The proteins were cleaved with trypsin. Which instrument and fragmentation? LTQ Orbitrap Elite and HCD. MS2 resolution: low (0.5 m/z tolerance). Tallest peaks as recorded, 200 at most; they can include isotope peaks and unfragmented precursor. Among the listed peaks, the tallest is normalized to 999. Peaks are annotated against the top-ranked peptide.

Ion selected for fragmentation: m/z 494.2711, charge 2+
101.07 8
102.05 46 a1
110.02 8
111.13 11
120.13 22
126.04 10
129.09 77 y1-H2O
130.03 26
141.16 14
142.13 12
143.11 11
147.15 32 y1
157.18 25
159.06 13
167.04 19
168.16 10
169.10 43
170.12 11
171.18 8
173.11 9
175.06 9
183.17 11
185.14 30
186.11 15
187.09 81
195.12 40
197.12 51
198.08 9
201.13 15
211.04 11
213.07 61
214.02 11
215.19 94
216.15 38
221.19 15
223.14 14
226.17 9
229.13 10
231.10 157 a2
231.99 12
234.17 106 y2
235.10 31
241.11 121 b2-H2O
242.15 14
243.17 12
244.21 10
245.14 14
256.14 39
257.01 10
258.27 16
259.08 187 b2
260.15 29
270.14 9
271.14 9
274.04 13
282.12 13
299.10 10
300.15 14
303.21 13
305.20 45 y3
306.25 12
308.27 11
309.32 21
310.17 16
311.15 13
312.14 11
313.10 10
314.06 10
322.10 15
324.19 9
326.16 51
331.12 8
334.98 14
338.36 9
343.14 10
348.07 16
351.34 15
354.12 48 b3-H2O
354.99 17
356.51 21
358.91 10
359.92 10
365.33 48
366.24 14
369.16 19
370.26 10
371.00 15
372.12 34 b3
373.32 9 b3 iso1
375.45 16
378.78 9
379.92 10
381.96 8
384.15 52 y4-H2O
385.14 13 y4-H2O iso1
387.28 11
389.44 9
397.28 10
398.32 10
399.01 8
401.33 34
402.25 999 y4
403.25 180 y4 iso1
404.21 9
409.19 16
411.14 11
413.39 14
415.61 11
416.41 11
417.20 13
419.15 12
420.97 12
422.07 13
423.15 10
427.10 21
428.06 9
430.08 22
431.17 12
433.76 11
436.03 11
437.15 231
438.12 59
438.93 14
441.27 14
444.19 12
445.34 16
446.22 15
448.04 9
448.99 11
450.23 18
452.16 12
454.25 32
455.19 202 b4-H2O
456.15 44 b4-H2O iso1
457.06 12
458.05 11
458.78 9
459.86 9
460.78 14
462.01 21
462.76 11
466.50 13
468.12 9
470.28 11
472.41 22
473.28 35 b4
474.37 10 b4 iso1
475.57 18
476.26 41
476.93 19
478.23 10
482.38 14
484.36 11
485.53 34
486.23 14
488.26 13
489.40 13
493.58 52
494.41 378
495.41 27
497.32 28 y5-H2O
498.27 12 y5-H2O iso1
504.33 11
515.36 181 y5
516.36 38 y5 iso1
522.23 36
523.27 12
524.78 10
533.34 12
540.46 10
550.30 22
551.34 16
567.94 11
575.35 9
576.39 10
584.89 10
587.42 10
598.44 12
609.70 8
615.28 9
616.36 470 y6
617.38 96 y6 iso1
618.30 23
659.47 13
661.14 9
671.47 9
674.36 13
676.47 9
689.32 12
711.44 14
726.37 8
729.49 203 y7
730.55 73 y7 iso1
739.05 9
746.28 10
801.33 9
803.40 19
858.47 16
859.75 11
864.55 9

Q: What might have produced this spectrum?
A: EEITIPASK
Match probability: 99%
Competing matches: none close

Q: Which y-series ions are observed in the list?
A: y1, y2, y3, y4, y5, y6 and y7.

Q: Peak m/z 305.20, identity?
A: The peak at m/z 305.20 belongs to y3, i.e. the last 3 residues (ASK), charge 1+.

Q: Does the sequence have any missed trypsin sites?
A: Zero.

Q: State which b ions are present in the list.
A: b2, b3 and b4.